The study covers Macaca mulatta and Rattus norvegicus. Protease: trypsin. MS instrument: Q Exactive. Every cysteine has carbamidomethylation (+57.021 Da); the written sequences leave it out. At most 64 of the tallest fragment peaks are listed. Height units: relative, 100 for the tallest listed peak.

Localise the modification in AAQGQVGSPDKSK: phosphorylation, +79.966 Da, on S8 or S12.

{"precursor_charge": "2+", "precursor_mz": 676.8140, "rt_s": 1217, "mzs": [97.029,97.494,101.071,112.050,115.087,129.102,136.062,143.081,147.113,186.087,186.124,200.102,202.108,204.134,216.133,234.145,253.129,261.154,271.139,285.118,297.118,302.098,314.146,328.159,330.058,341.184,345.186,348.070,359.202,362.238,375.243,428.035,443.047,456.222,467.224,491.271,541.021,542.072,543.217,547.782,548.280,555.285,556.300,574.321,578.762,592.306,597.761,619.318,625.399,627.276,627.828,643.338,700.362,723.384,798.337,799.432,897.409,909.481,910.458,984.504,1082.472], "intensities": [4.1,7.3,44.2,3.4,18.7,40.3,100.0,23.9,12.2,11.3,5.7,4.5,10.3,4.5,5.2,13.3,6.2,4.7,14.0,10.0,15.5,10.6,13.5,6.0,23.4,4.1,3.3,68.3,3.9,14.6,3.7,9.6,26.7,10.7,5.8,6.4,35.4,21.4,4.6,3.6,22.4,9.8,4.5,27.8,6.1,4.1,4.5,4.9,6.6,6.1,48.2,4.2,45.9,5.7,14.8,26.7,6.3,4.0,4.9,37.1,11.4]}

AAQGQVGS[Phospho]PDKSK, with S8 as the site. The modification must be on S8, not on S12, to fit y(2) at 234.145, y(3) at 362.238 and y(5) at 574.321.

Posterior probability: 99%
Fragment assignments: y(1) (147.113); y(2) (234.145); y(3) (362.238); y(5) (574.321); y(7) (798.337); y(8) (897.409); y(10) (1082.472); b(2) (143.081); b(3) (271.139); b(4) (328.159); b(5) (456.222); b(6) (555.285); y(1)-H2O (129.102); y(2)-H2O (216.133); y(5)-H2O (556.300); y(6)-H3PO4 (643.338); y(7)-H3PO4 (700.362); y(8)-H3PO4 (799.432); y(10)-H3PO4 (984.504); y(12)-H3PO4++ (592.306); b(3)-H2O (253.129); a(2) (115.087); prec-H3PO4++ (627.828); internal-QGQ (314.146); internal-PDK (341.184); imm Q (101.071)